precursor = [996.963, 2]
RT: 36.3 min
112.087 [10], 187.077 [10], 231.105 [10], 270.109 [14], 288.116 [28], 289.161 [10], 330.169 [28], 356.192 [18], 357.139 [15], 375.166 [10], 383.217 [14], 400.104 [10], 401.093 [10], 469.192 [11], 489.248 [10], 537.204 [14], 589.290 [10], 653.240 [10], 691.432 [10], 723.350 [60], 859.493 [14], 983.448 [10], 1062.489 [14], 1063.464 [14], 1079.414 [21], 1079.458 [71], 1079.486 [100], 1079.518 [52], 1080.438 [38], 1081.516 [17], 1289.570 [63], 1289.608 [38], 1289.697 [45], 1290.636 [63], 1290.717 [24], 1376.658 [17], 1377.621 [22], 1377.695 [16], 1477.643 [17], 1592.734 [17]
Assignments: y2 +NR = 289.161, y4 +EA = 489.248, y6 +SF = 723.350, y10 = 1079.486, y12 +PL = 1289.608, y13 +S = 1376.658, y14 +T = 1477.643, y15 +D = 1592.734, b2 +GE = 187.077, b3 +T = 288.116, y10-NH3 = 1062.489, b3-H2O = 270.109, internal-TLD = 330.169, internal-PGSD = 357.139, immonium R-NH3 = 112.087
Suggested sequence: GETLDTSPLPGSDSFEANR [0.99]
Modified residues: none | Formula: C83H129N23O34 | Calculated monoisotopic mass: 1991.9072 Da | Explained intensity: 39% | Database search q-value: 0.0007 | Residues whose order the peaks leave open: G1-E2, P8-L9, P10-D13, S14-F15, E16-A17, N18-R19

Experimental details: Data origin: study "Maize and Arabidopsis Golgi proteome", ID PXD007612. Species listed for the study: Arabidopsis thaliana and Zea mays. Protein digestion was performed with trypsin. The peptides were measured on TripleTOF 5600.